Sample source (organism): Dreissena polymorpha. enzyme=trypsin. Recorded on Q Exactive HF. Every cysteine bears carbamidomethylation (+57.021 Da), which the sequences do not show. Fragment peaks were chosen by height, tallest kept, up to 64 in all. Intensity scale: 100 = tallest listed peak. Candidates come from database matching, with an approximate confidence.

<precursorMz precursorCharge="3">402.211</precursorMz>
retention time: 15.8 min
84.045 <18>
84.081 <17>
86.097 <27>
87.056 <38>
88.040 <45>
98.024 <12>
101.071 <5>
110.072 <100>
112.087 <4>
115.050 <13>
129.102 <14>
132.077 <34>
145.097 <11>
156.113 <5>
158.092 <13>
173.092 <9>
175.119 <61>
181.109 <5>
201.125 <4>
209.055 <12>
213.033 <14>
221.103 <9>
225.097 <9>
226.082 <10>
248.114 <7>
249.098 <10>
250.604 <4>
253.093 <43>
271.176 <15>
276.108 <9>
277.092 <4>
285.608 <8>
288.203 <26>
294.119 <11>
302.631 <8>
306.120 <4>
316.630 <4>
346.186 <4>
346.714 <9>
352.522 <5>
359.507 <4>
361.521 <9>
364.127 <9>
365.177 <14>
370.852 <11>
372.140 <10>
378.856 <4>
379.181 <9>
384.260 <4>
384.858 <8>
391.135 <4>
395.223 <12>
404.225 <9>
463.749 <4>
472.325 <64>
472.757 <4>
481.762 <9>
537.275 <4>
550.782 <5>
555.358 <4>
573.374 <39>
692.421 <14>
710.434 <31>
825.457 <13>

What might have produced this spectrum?
NQHDHTALLR
Posterior probability: 99%
Lower-ranked matches: none found

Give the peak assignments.
175.119: y1, 288.203: y2, 472.325: y4, 573.374: y5, 710.434: y6, 825.457: y7, 481.762: y8^2, 316.630: b5^2, 158.092: y1-NH3, 271.176: y2-NH3, 384.260: y3-NH3, 555.358: y5-H2O, 692.421: y6-H2O, 346.714: y6-H2O^2, 404.225: y7-H2O^2, 472.757: y8-H2O^2, 537.275: y9-NH3^2, 225.097: b2-H2O, 226.082: b2-NH3, 87.056: a1, 145.097: internal TA-CO, 173.092: internal TA, 253.093: internal HD, 84.045: imm(Q-NH3), 86.097: imm(L/I), 88.040: imm(D), 101.071: imm(Q), 110.072: imm(H), 112.087: imm(R-NH3)

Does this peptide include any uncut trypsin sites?
No site was missed.

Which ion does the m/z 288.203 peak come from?
m/z 288.203 is y2: the last 2 residues (LR), charge 1+.

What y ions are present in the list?
y1, y2, y4, y5, y6, y7 and y8.

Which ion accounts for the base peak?
The ion imm(H) accounts for m/z 110.072: the immonium ion of histidine.